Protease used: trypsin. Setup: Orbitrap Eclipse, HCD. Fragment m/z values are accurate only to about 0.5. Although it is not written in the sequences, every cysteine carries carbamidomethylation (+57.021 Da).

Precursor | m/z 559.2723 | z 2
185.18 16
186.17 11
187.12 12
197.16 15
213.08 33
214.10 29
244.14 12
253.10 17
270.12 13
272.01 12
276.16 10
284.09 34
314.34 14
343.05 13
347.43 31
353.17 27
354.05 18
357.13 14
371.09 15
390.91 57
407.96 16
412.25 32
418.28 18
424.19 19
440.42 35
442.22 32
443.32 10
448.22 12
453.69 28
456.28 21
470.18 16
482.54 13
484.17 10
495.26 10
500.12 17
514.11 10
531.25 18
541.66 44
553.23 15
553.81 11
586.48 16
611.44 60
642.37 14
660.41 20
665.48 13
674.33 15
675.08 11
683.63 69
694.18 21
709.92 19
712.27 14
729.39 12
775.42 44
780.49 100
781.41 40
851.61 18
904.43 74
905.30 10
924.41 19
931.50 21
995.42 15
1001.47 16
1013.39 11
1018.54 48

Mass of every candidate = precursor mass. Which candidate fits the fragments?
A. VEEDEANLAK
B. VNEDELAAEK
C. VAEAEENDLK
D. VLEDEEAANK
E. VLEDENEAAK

VNEDELAAEK, candidate B.

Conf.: almost certain, 99%
Interpreted peaks:
y2: 276.16
y3: 347.43
y4: 418.28
y5: 531.25
y6: 660.41
y7: 775.42
y8: 904.43
y9: 1018.54
b3: 343.05
y6-H2O: 642.37
y9-NH3: 1001.47
b2-NH3: 197.16
y8+i: 905.30